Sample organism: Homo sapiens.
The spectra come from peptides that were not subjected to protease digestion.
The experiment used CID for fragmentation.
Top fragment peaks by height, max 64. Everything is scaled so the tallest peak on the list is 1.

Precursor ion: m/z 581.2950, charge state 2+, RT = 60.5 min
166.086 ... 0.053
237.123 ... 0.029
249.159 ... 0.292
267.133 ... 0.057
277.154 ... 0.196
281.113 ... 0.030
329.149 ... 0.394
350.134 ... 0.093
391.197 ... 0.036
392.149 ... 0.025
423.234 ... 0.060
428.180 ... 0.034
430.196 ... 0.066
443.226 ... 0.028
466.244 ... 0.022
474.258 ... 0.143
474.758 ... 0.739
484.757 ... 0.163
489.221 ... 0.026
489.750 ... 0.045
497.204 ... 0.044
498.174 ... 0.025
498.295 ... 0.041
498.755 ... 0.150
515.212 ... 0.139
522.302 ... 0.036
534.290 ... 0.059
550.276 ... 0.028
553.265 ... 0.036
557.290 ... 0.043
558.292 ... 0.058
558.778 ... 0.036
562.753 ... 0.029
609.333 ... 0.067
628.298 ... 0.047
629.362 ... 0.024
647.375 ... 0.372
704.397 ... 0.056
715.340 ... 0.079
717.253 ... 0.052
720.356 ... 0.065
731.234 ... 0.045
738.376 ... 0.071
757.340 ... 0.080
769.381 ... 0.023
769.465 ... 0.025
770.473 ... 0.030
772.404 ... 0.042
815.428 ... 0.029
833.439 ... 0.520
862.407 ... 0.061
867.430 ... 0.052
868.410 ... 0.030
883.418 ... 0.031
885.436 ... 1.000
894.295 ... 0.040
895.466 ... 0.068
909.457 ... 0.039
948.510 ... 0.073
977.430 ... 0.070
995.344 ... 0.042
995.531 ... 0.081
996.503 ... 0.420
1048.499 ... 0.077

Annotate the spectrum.
166.086 y1 +F; 329.149 y2 +Y; 515.212 y4 +GE; 628.298 y5 +L; 757.340 y6 +E; 885.436 y7 +K; 1048.499 y8 +Y; 277.154 b2 +LY; 534.290 b4 +KE; 647.375 b5 +L; 704.397 b6 +G; 833.439 b7 +E; 996.503 b8 +Y; 498.755 b8^2+; 497.204 y4-18; 867.430 y7-18; 868.410 y7-17; 629.362 b5-18; 815.428 b7-18; 489.750 b8-18^2+; 249.159 a2; 350.134 int GEY

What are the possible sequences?
LYKELGEYF
How sure: very strong
Next best: nothing close
Probably co-isolated: LYFESVRTF (2+, m/z 581.30): 267.133 y2; 423.234 y3; 522.302 y4; 553.265 b4; 609.333 y5; 738.376 y6; 895.466 b7